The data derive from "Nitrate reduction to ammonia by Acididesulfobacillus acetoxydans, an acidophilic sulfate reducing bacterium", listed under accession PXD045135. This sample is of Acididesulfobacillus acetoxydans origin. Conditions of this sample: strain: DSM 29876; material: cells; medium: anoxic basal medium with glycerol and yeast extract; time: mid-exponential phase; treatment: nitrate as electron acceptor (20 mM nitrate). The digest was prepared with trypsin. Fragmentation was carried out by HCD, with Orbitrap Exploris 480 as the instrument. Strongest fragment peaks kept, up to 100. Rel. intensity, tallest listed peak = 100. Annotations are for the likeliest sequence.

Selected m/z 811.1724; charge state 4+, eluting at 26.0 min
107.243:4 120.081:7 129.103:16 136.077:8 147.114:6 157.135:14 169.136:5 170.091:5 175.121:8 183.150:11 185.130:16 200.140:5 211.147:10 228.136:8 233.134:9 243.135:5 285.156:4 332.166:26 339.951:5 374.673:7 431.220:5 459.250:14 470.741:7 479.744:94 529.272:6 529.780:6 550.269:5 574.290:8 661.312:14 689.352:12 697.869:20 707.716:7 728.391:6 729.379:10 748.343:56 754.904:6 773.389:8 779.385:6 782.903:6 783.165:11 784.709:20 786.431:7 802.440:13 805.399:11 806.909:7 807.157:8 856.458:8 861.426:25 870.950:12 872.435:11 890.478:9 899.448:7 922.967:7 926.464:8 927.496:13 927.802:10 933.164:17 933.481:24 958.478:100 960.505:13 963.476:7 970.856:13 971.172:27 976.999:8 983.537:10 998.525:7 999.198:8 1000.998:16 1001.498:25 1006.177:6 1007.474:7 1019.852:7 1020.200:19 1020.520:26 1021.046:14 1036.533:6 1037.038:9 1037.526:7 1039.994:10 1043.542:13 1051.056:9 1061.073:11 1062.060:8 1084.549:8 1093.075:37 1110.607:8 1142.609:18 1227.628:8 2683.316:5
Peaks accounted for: 120.081 -> imm. F, 157.135 -> a2, 175.121 -> y1, 183.150 -> int(PI-CO), 185.130 -> b2, 211.147 -> int(PI), 243.135 -> int(IE), 332.166 -> b3, 374.673 -> y6++, 431.220 -> y7++, 459.250 -> y3, 470.741 -> y8-H2O++, 479.744 -> y8++, 529.272 -> y9++, 574.290 -> b5, 661.312 -> y5, 697.869 -> b13-H2O++, 748.343 -> y6, 782.903 -> y28++++, 806.909 -> precursor-NH3++++, 807.157 -> precursor-NH3++++ M+1, 856.458 -> y23+++, 861.426 -> y7, 933.164 -> y25+++, 958.478 -> y8, 963.476 -> y17-NH3++, 970.856 -> y26+++, 1019.852 -> y27+++, 1020.520 -> y18++, 1043.542 -> y28+++, 1084.549 -> b20-NH3++, 1093.075 -> b20++, 1142.609 -> b21++, 1227.628 -> y22++
Assignment: LAM[Oxidation]IETLDNGKPIRETTGIDVPLSSDHFR
Estimated probability: 0.99
PTMs: oxidation on M3
Formula: C140H229N39O47S
Calculated mass: 3240.6449 Da
Intensity explained: 54%
Cleavages seen: 15 of 28
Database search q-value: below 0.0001
Protein match: Aldehyde dehydrogenase B (DEACI_0771, A0A8S0WW96)
Location: 88-116
Species: Acididesulfobacillus acetoxydans
Residues whose order the peaks leave open: D8-K11, P12-D20, S25-D26, H27-F28